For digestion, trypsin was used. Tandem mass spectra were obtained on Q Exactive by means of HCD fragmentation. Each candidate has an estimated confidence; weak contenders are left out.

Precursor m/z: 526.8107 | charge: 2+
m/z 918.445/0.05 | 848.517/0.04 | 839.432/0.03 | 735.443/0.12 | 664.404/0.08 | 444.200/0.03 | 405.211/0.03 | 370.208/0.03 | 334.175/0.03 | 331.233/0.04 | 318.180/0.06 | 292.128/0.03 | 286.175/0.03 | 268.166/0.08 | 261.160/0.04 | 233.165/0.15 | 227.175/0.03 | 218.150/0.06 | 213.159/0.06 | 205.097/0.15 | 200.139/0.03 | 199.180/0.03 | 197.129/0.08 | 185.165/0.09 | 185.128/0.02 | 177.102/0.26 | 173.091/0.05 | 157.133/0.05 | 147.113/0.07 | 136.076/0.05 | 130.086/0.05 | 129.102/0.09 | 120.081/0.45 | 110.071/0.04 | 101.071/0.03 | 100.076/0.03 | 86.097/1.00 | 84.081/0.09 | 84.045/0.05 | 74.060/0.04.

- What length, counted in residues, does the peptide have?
  Its length is 10 residues.

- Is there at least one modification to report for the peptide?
  No reportable modification.

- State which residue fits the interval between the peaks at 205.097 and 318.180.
  The peaks are 113.083 apart, matching leucine or isoleucine (L/I) with residue mass 113.084.

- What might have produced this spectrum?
  GFLAGYLLAK
Conf.: firm, 99%

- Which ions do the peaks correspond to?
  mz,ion
86.097,L/I immonium
120.081,F immonium
177.102,a2
233.165,internal FL-CO
205.097,b2
735.443,y7
84.081,K-NH3 immonium
129.102,y1-H2O
664.404,y6
147.113,y1
318.180,b3
218.150,y2
130.086,y1-NH3
157.133,internal LA-CO
136.076,Y immonium
848.517,y8
331.233,y3
261.160,internal FL
405.211,internal LAGY
334.175,internal GYL
199.180,internal LL-CO
200.139,y2-H2O
292.128,internal AGY
227.175,internal LL
185.128,internal LA

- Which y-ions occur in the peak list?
  y1, y2, y3, y6, y7 and y8.

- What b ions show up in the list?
  b2 and b3.